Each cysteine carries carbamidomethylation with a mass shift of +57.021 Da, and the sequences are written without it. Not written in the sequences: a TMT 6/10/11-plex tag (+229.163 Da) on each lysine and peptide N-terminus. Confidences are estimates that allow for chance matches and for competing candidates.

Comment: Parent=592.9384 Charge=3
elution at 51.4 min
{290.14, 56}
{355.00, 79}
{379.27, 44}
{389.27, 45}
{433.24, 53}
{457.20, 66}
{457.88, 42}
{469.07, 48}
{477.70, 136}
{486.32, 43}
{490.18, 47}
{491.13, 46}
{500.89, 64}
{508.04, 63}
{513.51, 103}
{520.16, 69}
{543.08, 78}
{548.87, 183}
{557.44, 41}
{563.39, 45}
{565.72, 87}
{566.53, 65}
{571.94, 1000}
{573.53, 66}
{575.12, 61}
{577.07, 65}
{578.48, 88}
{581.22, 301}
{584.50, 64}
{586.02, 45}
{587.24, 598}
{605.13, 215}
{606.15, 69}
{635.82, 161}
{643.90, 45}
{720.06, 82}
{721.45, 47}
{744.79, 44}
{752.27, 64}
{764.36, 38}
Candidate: DFLSDM(+15.99)AM(+15.99)SEVDR, 90%
PTMs: oxidation on M6 and oxidation on M8
Precursor neutral mass: 1775.793 Da
Peak annotations:
605.13,y5 or b3
477.70,b6 2+
513.51,b7 2+
752.27,y6
290.14,y2
389.27,y3

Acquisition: The study covers Homo sapiens and Mus musculus. Sample details: material: hippocampus; tmt channels: Ubqln2 knockout and wild type littermates mixed; method: TMT10-plex SPS-MS3, Orbitrap Fusion; fraction: 2. Digestion enzyme: trypsin. Method used for fragmentation: CID. Fragment m/z values are accurate only to about 0.5.